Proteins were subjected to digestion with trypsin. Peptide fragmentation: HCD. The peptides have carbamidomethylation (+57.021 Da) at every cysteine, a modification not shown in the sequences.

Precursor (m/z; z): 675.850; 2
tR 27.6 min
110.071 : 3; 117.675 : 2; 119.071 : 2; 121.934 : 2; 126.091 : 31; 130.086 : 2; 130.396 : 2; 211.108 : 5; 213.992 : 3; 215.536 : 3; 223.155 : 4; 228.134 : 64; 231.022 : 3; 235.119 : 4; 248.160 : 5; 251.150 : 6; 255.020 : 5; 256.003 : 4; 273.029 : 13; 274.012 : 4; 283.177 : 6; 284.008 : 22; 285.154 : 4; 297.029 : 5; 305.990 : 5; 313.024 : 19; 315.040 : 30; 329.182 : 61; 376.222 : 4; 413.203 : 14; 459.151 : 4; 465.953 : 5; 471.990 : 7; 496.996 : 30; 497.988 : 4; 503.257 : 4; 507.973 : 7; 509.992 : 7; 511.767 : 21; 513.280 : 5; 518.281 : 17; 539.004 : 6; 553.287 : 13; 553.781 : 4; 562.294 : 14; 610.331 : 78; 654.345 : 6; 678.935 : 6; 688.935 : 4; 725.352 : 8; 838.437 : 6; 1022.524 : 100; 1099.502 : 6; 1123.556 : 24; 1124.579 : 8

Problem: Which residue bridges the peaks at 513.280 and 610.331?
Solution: That is a gap of 97.051, so it matches proline (P) (residue mass 97.053).

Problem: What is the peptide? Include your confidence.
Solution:
- (ac)-GKTPSLDPHQTK: good

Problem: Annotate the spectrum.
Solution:
248.160,y2
376.222,y3
513.280,y4
610.331,y5
725.352,y6
1022.524,y9
511.767,y9 2+
1123.556,y10
562.294,y10 2+
228.134,b2
329.182,b3
838.437,b8
130.086,y1-NH3
503.257,y9-NH3 2+
553.287,y10-H2O 2+
553.781,y10-NH3 2+
211.108,b2-NH3
235.119,internal PH
413.203,internal PSLD
110.071,imm. H